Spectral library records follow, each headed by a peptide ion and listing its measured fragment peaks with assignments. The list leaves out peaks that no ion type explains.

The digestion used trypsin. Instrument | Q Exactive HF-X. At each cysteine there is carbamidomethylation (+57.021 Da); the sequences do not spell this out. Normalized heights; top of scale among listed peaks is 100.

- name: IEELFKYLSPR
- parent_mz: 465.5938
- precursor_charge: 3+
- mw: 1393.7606
120.0810;56 = immonium F
136.0750;100 = immonium Y
175.1190;30 = y1
215.1380;73 = a2
243.1330;30 = b2
272.1710;23 = y2
359.2020;40 = y3
372.1750;18 = b3
472.2870;51 = y4
567.8210;18 = y9-H2O²⁺
635.3500;95 = y5
763.4450;41 = y6
910.5110;44 = y7
Match confidence: 99%

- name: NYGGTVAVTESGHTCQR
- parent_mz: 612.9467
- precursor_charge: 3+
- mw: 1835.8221
110.0710;11 = immonium H
136.0760;60 = immonium Y
171.1120;7 = int(VA)
175.1180;17 = y1
216.0970;9 = int(GGT)
250.1180;100 = a2
261.0860;8 = b2-NH3
278.1130;20 = b2
315.1660;6 = int(GGTV)
423.1860;7 = y7²⁺
463.2080;8 = y3
538.2310;18 = y9²⁺
564.2530;13 = y4
587.7650;12 = y10²⁺
623.2840;21 = y11²⁺
672.8200;9 = y12²⁺
701.3130;7 = y5
758.3370;16 = y6
780.3630;13 = y15²⁺
845.3670;28 = y7
974.4080;20 = y8
1075.4570;69 = y9
1174.5229;26 = y10
1245.5620;25 = y11
Match confidence: 99%